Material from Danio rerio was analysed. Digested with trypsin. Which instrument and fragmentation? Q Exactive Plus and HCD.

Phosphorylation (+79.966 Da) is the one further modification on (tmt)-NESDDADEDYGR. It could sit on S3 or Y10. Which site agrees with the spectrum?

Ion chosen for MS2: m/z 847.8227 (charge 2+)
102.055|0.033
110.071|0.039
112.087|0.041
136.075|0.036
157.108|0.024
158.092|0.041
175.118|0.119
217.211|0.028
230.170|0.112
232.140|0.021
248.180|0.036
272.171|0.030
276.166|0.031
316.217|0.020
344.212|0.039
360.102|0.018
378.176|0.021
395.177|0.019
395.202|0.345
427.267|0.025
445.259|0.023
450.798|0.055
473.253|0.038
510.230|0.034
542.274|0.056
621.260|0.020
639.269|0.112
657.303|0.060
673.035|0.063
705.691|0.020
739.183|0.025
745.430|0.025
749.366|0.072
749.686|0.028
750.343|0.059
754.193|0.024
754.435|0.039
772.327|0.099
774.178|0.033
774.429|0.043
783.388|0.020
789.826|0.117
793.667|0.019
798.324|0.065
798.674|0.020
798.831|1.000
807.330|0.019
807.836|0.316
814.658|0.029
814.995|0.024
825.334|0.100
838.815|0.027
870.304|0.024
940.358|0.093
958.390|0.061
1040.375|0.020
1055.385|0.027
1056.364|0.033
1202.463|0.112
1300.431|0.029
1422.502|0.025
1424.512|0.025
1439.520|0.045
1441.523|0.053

It is S3, and not Y10, that fits y3 at 395.202, y5 at 639.269 and y7 at 825.334. Localized to S3: (tmt)-NES(ph)DDADEDYGR.

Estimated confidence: high
Fragment ions: precursor-H3PO4^2 798.831, y3 395.202, y1 175.118, whole tag 230.170, y5 639.269, b9-H3PO4 1202.463, y7 825.334, b5-H3PO4 772.327, y8 940.358, b7-H3PO4 958.390, b4-H3PO4 657.303, b3-H3PO4 542.274, R-NH3 immonium 112.087, y1-NH3 158.092, b1 344.212, b2 473.253, Y immonium 136.075, y4 510.230, E immonium 102.055, b7 1056.364, b9 1300.431, precursor-H2O^2 838.815, y9 1055.385, b5 870.304, y1-H2O 157.108, a2 445.259, y2 232.140, y3-NH3 378.176, a1 316.217, y5-H2O 621.260, y7-H2O 807.330, int. DED 360.102